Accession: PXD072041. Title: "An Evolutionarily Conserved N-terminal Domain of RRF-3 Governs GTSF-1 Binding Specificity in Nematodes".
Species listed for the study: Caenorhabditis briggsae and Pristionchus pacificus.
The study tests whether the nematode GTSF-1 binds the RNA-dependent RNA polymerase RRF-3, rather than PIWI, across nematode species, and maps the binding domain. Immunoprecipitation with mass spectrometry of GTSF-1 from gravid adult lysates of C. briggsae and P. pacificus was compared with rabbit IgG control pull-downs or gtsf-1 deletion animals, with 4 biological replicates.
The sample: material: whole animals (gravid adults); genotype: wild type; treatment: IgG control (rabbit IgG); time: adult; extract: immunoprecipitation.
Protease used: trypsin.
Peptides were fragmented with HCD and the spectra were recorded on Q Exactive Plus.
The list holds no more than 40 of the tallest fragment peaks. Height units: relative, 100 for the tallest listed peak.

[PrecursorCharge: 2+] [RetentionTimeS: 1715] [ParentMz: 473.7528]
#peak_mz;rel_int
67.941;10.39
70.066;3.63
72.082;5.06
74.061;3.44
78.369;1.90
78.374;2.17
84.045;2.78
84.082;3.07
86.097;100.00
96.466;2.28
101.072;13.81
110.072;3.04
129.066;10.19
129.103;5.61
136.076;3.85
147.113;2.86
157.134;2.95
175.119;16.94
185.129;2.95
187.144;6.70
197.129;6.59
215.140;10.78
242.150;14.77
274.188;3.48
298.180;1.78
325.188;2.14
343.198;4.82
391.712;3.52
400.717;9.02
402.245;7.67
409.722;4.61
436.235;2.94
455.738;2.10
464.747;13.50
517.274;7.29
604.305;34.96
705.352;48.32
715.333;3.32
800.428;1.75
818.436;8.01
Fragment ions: y1 at 175.119; y2 at 274.188; y3 at 402.245; y4 at 517.274; y5 at 604.305; y6 at 705.352; y7 at 818.436; y7^2 at 409.722; b2 at 129.066; b3 at 242.150; b4 at 343.198; y7-H2O at 800.428; y7-H2O^2 at 400.717; y8-H2O^2 at 436.235; b4-H2O at 325.188; a2 at 101.072; prec-H2O^2 at 464.747; internal AL-CO at 157.134; internal AL at 185.129; internal LT-CO at 187.144; internal LT-H2O at 197.129; internal LT at 215.140; Imm-V at 72.082; Imm-T at 74.061; Imm-Q-NH3 at 84.045; Imm-L/I at 86.097
Candidate peptides:
- GALTSDQVR: confident, 99%
PTMs: none
Theoretical neutral mass: 945.4880 Da
Precursor error: +3.3 ppm
Intensity explained: 87%
Backbone bonds with an ion: 7 of 8
From protein: Alanine--tRNA ligase (WBGene00113192, A0A2A6BL30)
Protein's organism: Pristionchus pacificus
Order taken from the database: G1-A2